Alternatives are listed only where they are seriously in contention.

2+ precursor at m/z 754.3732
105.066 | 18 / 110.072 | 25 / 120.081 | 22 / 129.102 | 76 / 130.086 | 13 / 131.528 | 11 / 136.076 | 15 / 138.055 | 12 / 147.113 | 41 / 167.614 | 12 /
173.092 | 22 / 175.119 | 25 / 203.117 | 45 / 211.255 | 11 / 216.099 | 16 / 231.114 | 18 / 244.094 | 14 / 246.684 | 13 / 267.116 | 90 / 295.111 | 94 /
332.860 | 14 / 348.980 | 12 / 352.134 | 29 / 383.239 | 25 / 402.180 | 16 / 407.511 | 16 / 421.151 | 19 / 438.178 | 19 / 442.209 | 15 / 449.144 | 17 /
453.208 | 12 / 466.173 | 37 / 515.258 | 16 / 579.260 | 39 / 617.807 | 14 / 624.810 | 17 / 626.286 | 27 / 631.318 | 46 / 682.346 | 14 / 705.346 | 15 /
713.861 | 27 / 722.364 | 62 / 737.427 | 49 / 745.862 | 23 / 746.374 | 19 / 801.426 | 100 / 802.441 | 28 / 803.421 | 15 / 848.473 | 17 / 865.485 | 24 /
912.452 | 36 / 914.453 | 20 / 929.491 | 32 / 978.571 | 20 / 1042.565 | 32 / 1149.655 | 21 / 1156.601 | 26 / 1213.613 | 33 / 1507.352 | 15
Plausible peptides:
1. M(+15.99)FGNLQGLTM(+15.99)HVK [99%]
Modifications: oxidation on M1 and oxidation on M10
Monoisotopic mass: 1506.7323 Da
Error: -0.3 ppm
Intensity explained: 61%
Bonds covered: 8 of 12
From protein: Ceruloplasmin (Cp, Q61147)
Position in protein: 960-972
Identified fragments: 110.072 H immonium, 120.081 F immonium, 129.102 y1-H2O+, 130.086 y1-NH3+, 147.113 y1+, 231.114 b2-CH4SO+, 267.116 a2+, 295.111 b2+, 352.134 b3+, 383.239 y3+, 438.178 a4+, 449.144 b4-NH3+, 466.173 b4+, 515.258 b5-CH4SO+, 579.260 b5+, 631.318 y5+, 737.427 y7-CH4SO+, 745.862 p-NH3++, 801.426 y7+, 865.485 y8-CH4SO+, 912.452 y8-NH3+, 929.491 y8+, 978.571 y9-CH4SO+, 1042.565 y9+, 1156.601 y10+, 1213.613 y11+

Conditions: Organism: Mus musculus. The sample: material: cerebrospinal fluid; extract: ENRICH-iST bead enrichment. The sample was digested using trypsin. Measurements were performed with Q Exactive as the instrument.